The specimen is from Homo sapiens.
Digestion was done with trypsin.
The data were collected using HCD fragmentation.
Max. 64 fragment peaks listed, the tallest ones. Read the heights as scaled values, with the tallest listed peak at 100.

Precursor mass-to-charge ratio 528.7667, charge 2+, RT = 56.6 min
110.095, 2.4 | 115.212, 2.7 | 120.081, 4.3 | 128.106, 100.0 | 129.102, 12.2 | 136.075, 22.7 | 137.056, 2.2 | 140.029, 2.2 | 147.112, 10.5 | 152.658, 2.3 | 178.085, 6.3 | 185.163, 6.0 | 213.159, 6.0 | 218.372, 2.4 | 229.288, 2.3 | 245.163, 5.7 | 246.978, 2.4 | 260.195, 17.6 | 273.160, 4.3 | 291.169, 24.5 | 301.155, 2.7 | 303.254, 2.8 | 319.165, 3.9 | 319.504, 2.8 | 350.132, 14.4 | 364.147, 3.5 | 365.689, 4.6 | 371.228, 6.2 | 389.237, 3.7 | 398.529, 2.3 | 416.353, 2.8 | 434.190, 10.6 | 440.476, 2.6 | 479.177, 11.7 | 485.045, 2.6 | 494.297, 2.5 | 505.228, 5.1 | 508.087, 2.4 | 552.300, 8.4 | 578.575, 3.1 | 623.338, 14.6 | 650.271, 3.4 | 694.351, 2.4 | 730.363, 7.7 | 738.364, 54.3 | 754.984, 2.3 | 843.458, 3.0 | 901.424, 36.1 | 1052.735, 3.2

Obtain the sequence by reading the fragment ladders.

Given a precursor m/z of 528.7667 and a charge of 2+, the neutral mass equals 1055.519 Da.

y fragments, read from the C-terminus, starting with one water and one proton (19.018):
y1 147.112: +128.094 = K
y2 260.195: +113.083 = L/I
y3 389.237: +129.042 = E
y4 552.300: +163.063 = Y
y5 623.338: +71.038 = A
y6 738.364: +115.026 = D
y7 901.424: +163.060 = Y
Last y -> MH+ (whole peptide): 155.10 = L/I with the terminal +42.01

b series, reading in from the N-terminus, initial value a proton (1.007):
b(n) 319.165: +318.158 = residues not identified by this step
b(n) 434.190: +115.025 = D
b(n) 505.228: +71.038 = A

The peptide that matches is (+42.01)-LYDAYELK, with a calculated mass of 1055.518 Da. The steps do not tell L from I, so the letters chosen there are not shown by the ladders.

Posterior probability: 0.99
Assigned peaks: a1 128.106; y1-18 129.102; immonium Y 136.075; y1 147.112; y2 260.195; a2 291.169; b2-18 301.155; b2 319.165; int. YDA 350.132; int. AYE 364.147; y3-18 371.228; y3 389.237; b3 434.190; int. DAYE 479.177; b4 505.228; y4 552.300; y5 623.338; y6 738.364; y7 901.424